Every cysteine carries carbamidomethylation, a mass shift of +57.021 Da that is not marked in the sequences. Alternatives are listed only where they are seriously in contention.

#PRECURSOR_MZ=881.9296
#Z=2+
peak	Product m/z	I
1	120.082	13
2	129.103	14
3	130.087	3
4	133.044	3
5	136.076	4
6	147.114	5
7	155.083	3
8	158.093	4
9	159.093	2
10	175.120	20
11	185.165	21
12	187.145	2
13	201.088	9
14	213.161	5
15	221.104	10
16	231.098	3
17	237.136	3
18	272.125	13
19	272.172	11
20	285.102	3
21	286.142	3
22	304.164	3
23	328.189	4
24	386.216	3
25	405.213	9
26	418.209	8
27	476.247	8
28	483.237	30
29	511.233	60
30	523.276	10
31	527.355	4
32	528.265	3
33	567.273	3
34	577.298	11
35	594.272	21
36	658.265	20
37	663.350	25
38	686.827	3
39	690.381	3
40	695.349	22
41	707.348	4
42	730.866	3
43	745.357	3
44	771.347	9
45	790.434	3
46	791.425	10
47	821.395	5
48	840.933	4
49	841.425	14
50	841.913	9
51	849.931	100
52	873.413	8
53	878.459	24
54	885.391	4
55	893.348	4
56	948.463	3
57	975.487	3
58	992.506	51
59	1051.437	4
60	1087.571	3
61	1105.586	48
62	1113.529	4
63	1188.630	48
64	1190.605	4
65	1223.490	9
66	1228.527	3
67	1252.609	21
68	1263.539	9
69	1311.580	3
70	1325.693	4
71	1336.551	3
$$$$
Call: (-17.03)-QYVHM(+15.99)LNSTLTATER
Certainty: firm, 99%
PTMs: cyclisation to pyroglutamate on the N-terminus and oxidation on M5 | Monoisotopic mass: 1761.8356 Da | Explained intensity: 72% | Bonds covered: 12 of 14 | Observed mass: 1761.845 Da | Residues the ladder does not order: Q1-V3
Peak labels:
Y immonium	136.076
y1-NH3	158.093
y1	175.120
int. TE	231.098
int. VH	237.136
int. HM(+15.99)	285.102
y2	304.164
y3	405.213
y4	476.247
a4	483.237
b4	511.233
y5	577.298
b5-CH4SO	594.272
b5	658.265
y12-CH4SO^2	663.350
y12-NH3^2	686.827
y6	690.381
y12^2	695.349
b6-CH4SO	707.348
b6	771.347
y7	791.425
b7-CH4SO	821.395
precursor-CH4SO^2	849.931
precursor-NH3^2	873.413
y8	878.459
b7	885.391
y9-NH3	975.487
y9	992.506
y10-H2O	1087.571
y10	1105.586
y11-CH4SO	1188.630
y11	1252.609
y12-CH4SO	1325.693

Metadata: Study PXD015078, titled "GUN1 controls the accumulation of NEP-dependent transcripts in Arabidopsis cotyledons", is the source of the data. The biological source of the sample is Arabidopsis thaliana. Experimental condition: strain: Col-0; genotype: wild type; material: seedlings (cotyledons); treatment: none (no lincomycin); time: 6 days after sowing; extract: soluble protein fraction. Proteins were digested with trypsin. Instrument for these spectra: Q Exactive.